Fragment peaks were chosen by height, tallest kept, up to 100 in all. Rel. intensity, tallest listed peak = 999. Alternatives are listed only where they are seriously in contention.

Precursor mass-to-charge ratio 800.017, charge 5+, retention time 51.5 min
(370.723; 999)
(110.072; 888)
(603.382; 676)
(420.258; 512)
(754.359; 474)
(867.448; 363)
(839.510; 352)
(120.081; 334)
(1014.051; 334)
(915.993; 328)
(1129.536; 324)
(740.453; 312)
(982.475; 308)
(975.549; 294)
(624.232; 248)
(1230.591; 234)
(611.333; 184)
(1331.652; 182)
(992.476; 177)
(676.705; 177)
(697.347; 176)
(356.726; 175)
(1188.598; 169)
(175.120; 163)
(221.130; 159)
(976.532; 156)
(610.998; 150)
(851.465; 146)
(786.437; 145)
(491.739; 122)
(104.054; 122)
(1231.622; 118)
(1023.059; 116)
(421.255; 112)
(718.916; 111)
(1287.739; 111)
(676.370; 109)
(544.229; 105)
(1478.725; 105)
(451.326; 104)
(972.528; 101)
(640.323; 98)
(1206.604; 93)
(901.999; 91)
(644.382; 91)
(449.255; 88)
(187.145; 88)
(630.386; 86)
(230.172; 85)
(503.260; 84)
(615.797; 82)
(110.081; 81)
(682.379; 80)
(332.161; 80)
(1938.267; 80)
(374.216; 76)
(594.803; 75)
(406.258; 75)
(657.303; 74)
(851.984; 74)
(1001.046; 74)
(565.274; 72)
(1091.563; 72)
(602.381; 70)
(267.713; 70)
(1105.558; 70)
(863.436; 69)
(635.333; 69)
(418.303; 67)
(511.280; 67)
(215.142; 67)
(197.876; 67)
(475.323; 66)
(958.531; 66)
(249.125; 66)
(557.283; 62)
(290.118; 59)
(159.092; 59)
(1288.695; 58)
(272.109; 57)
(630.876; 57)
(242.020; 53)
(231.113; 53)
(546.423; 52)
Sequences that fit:
1) [+304.2071]-LGQHVPTLHPTSEELTIAGMTFTTFDLGGHEQAR [99%]
PTMs: a TMTpro tag on the N-terminus
Intensity explained: 70%
Cleavages seen: 22 of 33
From protein: Small COPII coat GTPase SAR1A (Sar1a, P36536)
Organism: Mus musculus
Observed mass: 3995.049 Da
Order not shown by the fragments: P6-H9, P10-E13, I17-T21, Q32-A33
Fragment annotation: y1 +R (175.120) | y3 +QA (374.216) | y4 +E (503.260) | y5 +H (640.323) | y6 +G (697.347) | y7 +G (754.359) | y8 +L (867.448) | y9 +D (982.475) | y9(2+) (491.739) | y10 +F (1129.536) | y10(2+) (565.274) | y11 +T (1230.591) | y11(2+) (615.797) | y12 +T (1331.652) | y13 +F (1478.725) | b1 +[+304.2071]-L (418.303) | b2 +G (475.323) | b3 +Q (603.382) | b4 +H (740.453) | b4(2+) (370.723) | b5 +V (839.510) | b5(2+) (420.258) | b9 (1287.739) | b9(2+) (644.382) | b13(2+) (851.465) | b14(2+) +E (915.993) | b14(3+) (610.998) | b15(2+) +L (972.528) | b16(2+) +T (1023.059) | b16(3+) (682.379) | b16-H2O(2+) (1014.051) | int(TL-CO) (187.145) | int(TL) (215.142) | int(TF-CO) (221.130) | int(TF-H2O) (231.113) | int(TF) (249.125) | int(GMT-H2O) (272.109) | int(GMT) (290.118) | int(PTLH) (449.255) | int(PTSEE) (544.229) | M immonium (104.054) | H immonium (110.072) | F immonium (120.081) | b14(3+) M+1 (611.333)

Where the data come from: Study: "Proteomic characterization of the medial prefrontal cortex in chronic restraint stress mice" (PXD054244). The sample was prepared from Mus musculus. The sample: material: medial prefrontal cortex. Protease for the digest: trypsin. These spectra were measured on Orbitrap Fusion Lumos.